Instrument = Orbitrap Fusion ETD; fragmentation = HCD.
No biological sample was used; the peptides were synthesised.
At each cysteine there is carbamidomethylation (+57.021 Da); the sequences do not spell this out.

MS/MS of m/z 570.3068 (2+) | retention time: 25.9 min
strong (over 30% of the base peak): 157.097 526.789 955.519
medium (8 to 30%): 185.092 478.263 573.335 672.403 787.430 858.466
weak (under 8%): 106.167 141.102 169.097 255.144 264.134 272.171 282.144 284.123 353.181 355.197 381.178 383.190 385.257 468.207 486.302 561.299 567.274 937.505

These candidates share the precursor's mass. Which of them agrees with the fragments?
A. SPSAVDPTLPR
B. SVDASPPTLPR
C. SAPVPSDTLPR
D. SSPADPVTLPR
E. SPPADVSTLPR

Candidate E, SPPADVSTLPR. The b and y ions that match come to 7 for A, 4 for B, 5 for C, 4 for D and 15 for E.

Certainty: 0.99
Peak identities: [(272.17, "y2"), (385.26, "y3"), (486.30, "y4"), (573.34, "y5"), (672.40, "y6"), (787.43, "y7"), (858.47, "y8"), (955.52, "y9"), (478.26, "y9++"), (526.79, "y10++"), (185.09, "b2"), (282.14, "b3"), (353.18, "b4"), (468.21, "b5"), (567.27, "b6"), (255.14, "y2-NH3"), (937.51, "y9-H2O"), (264.13, "b3-H2O"), (157.10, "a2"), (561.30, "precursor-H2O++"), (141.10, "internal PA-CO"), (169.10, "internal PA"), (284.12, "internal PAD"), (381.18, "internal PPAD"), (383.19, "internal PADV")]